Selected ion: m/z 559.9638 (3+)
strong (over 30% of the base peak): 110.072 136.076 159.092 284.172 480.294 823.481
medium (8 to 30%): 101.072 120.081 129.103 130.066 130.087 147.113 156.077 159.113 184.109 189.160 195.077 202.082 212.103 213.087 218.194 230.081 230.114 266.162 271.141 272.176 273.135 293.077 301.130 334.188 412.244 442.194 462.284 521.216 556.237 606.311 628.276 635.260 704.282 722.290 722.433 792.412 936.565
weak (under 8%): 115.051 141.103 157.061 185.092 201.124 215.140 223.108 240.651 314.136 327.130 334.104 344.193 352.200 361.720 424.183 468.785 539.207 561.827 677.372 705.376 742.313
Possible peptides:
1. NPDTQWITK(+114.04)PVHK (confidence 99%)
Mods: a diglycine remnant of ubiquitin on K9
Formula: C75H116N22O22
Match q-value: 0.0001
Taxon: Homo sapiens
Residues whose order the peaks leave open: N1-P2, T4-Q5, P10-V11
Peak assignments: 480.29: y4, 159.09: W immonium, 823.48: y6, 110.07: H immonium, 284.17: y2, 129.10: y1-H2O, 266.16: y2-H2O, 130.09: y1-NH3, 147.11: y1, 412.24: y6++, 195.08: b2-NH3, 722.43: y5, 462.28: y4-H2O, 212.10: b2, 230.11: int. TQ, 334.19: int. PVH, 442.19: int. PDTQ, 101.07: Q immonium, 628.28: int. PDTQW, 936.57: y7, 556.24: b5, 213.09: int. PD, 184.11: a2, 468.79: y7++, 344.19: int. TK(+114.04), 185.09: int. PD-CO, 742.31: b6, 561.83: y8++, 215.14: int. IT, 539.21: b5-NH3, 327.13: b3, 240.65: y4++, 361.72: y5++, 314.14: int. PDT

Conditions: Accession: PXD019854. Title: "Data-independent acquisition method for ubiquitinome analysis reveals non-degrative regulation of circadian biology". Derived from Homo sapiens. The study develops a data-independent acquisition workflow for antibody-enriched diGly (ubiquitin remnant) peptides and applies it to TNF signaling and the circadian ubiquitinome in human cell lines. The sample: strain: U2OS; material: cells; treatment: MG132 (proteasome inhibitor); dose: 10 µM; time: 4 h; medium: DMEM with 10% fetal bovine serum; extract: diGly (K-ε-GG) antibody enrichment; fraction: pool P2. Protease used: trypsin. These are HCD spectra acquired on Q Exactive.